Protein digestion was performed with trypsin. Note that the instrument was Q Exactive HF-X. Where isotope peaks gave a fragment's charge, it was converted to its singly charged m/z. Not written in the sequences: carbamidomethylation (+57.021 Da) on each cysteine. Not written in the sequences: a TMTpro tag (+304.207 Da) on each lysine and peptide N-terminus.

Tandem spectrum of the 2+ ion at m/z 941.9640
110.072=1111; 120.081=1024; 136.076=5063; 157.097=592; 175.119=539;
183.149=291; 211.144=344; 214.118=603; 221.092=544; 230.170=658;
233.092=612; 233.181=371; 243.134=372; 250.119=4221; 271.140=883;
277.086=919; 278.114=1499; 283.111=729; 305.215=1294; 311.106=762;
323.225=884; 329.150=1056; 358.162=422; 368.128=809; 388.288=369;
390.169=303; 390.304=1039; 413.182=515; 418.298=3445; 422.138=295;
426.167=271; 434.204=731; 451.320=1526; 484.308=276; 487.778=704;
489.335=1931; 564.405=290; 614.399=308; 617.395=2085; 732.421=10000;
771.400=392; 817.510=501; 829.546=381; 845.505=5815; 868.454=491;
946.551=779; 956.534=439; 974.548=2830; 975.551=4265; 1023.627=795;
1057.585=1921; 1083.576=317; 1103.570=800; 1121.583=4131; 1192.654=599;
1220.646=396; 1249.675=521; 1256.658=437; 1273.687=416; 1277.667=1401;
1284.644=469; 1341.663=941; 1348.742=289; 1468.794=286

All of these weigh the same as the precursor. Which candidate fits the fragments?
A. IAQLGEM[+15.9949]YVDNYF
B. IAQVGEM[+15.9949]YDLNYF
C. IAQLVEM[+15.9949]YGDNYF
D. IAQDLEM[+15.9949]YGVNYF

Final answer: D, IAQDLEM[+15.9949]YGVNYF. b and y ions that find a matching peak: 4 for A, 4 for B, 5 for C and 10 for D.

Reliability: 99%
Interpreted peaks: 120.081 immonium F; 136.076 immonium Y; 157.097 GV internal; 214.118 VN internal; 221.092 YG internal; 243.134 LE internal; 250.119 NY-CO internal; 271.140 GVN internal; 277.086 EM[+15.9949] internal; 278.114 NY internal; 283.111 M[+15.9949]Y-CO internal; 305.215 tag ion; 311.106 M[+15.9949]Y internal; 329.150 y2; 358.162 DLE internal; 368.128 M[+15.9949]YG internal; 390.169 LEM[+15.9949] internal; 390.304 a1; 418.298 b1; 426.167 y3-NH3; 434.204 YGVN internal; 489.335 b2; 617.395 b3; 732.421 b4; 817.510 a5; 845.505 b5; 946.551 a6; 956.534 b6-H2O; 974.548 b6; 1057.585 b7-CH4SO; 1103.570 b7-H2O; 1121.583 b7; 1220.646 b8-CH4SO; 1256.658 a8; 1277.667 b9-CH4SO; 1284.644 b8; 1341.663 b9